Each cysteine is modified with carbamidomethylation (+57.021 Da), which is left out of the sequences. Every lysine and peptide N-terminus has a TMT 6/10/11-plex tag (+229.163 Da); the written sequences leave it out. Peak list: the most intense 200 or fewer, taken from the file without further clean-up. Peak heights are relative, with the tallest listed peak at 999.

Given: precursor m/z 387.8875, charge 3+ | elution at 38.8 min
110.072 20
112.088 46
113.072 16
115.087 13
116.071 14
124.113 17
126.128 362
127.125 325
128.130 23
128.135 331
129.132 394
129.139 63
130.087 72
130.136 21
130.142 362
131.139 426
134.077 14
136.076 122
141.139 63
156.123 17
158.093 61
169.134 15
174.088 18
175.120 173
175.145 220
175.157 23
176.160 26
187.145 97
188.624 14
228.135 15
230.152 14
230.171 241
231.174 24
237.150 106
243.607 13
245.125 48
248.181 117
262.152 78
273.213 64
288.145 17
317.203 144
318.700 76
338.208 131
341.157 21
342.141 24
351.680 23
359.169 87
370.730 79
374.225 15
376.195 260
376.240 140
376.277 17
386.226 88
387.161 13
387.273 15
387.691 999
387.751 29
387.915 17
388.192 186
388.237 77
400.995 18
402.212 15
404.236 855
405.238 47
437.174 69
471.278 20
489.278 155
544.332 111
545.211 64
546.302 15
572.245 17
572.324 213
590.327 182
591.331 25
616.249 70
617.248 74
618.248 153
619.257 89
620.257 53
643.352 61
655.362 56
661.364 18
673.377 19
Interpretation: SSPATLNSR
ID confidence: 0.99
Lower-ranked matches: none close
PTMs: only the fixed ones
Elemental formula: C45[13C]4H85N14[15N]O17
Bond coverage: 8 of 8
Source protein: Trypsin (P00761)
Location: 99-107
Peptide ends: one end was not made by the enzyme
Residues the ladder does not order: none
Assignments: 404.236 = b2+ | 131.139 = reporter ion | 129.132 = reporter ion | 126.128 = reporter ion | 130.142 = reporter ion | 128.135 = reporter ion | 127.125 = reporter ion | 376.195 = y3+ | 230.171 = cleaved tag | 572.324 = b4+ | 590.327 = y5+ | 175.120 = y1+ | 489.278 = y4+ | 317.203 = b1+ | 376.240 = a2+ | 544.332 = a4+ | 386.226 = b2-H2O+ | 359.169 = y3-NH3+ | 262.152 = y2+ | 129.139 = reporter ion | 158.093 = y1-NH3+ | 643.352 = y6-H2O+ | 655.362 = b5-H2O+ | 245.125 = y2-NH3+ | 405.238 = b2+ iso1 | 112.088 = immonium R-NH3 | 591.331 = y5+ iso1 | 231.174 = cleaved tag iso1 | 128.130 = reporter ion | 130.136 = reporter ion | 673.377 = b5+ | 661.364 = y6+ | 228.135 = LN internal

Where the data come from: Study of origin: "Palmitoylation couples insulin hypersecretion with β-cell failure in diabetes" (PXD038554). Organism(s): Mus musculus. Protease for the digest: trypsin. Run on Q Exactive HF.